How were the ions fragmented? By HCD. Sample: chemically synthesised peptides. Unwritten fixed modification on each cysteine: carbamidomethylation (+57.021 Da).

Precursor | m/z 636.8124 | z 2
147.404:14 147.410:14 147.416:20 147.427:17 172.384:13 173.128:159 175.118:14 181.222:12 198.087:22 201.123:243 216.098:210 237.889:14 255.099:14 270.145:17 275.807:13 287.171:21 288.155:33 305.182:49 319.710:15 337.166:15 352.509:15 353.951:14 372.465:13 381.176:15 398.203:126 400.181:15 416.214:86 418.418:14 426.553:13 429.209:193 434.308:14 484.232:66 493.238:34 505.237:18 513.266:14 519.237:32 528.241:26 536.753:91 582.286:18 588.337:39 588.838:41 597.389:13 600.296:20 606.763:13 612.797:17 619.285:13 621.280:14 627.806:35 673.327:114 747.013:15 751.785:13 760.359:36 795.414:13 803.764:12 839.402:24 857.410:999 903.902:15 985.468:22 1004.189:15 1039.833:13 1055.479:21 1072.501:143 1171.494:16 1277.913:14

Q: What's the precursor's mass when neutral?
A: 1271.610 Da, which is the difference m/z − 1.00728 multiplied by 2.

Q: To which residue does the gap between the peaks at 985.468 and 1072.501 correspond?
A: Subtraction gives 87.033, which matches the residue mass of serine (S) (87.032).

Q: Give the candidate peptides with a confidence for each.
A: SISQPSPANTDR
Confidence: 0.99
Lower-ranked matches: nothing close

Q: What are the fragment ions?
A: a2 at 173.128 | y1 at 175.118 | int. SQ-H2O at 198.087 | b2 at 201.123 | int. SQ at 216.098 | b3-H2O at 270.145 | b3 at 288.155 | y6++ at 337.166 | b4-H2O at 398.203 | int. SQPS at 400.181 | b4 at 416.214 | y8++ at 429.209 | y9-H2O++ at 484.232 | y9++ at 493.238 | y4 at 505.237 | b5 at 513.266 | y10-NH3++ at 528.241 | y10++ at 536.753 | b6-H2O at 582.286 | b6 at 600.296 | prec-H2O++ at 627.806 | y6 at 673.327 | y7 at 760.359 | y8-H2O at 839.402 | y8 at 857.410 | y9 at 985.468 | y10-NH3 at 1055.479 | y10 at 1072.501

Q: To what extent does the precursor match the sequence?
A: The m/z should be 636.8126 in theory, so the error is -0.3 ppm.

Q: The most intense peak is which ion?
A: The ion at m/z 857.410 is y8, corresponding to the last 8 residues (PSPANTDR), charge 1+.